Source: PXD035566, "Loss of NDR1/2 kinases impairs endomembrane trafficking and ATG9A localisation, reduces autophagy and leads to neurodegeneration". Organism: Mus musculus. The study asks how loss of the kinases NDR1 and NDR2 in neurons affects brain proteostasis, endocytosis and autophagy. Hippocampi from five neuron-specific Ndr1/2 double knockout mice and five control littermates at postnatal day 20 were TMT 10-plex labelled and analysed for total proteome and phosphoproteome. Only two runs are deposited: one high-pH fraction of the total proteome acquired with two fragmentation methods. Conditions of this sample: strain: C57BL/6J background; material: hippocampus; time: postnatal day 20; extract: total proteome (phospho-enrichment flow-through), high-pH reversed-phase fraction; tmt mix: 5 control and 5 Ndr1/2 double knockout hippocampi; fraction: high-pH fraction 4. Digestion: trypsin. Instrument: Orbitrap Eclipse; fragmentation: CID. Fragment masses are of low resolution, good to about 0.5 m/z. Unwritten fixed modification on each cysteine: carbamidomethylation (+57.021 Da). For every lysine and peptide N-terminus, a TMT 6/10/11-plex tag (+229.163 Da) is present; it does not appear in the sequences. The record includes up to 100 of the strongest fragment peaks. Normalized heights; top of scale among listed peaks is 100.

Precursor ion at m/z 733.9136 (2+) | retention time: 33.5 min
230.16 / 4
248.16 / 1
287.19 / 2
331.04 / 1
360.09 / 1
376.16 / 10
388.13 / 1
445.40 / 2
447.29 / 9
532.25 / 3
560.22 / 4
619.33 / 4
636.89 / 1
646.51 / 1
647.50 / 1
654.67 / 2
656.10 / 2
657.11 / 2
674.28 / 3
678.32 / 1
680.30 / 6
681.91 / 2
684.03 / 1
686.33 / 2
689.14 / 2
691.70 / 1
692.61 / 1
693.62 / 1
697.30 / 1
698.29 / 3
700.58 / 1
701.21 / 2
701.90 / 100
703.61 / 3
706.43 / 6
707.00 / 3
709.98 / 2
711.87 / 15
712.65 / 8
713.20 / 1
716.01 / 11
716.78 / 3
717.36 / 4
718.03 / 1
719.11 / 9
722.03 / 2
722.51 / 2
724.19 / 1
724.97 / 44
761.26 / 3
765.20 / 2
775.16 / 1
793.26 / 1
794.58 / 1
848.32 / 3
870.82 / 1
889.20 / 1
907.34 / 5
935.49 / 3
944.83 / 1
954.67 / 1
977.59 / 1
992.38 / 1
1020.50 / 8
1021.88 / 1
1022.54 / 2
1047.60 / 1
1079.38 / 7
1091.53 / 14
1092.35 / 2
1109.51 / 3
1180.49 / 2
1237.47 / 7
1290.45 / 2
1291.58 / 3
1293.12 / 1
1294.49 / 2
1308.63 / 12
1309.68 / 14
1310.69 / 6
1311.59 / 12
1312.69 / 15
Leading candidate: GTGSSSSNLAK - very high, 99%
Precursor error: -1.1 ppm
Explained intensity: 30%
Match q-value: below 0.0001
Observed mass: 1465.813 Da
Peak annotations: prec-H2O 2+ 724.97, b10 1091.53, y1 376.16, y2 447.29, b9 1020.50, y9 1079.38, b6 706.43, b8 907.34, y3 560.22, b5 619.33, b4 532.25, y4 674.28, y6 848.32, y5 761.26, y7 935.49, y8 1022.54, b10 13C 1092.35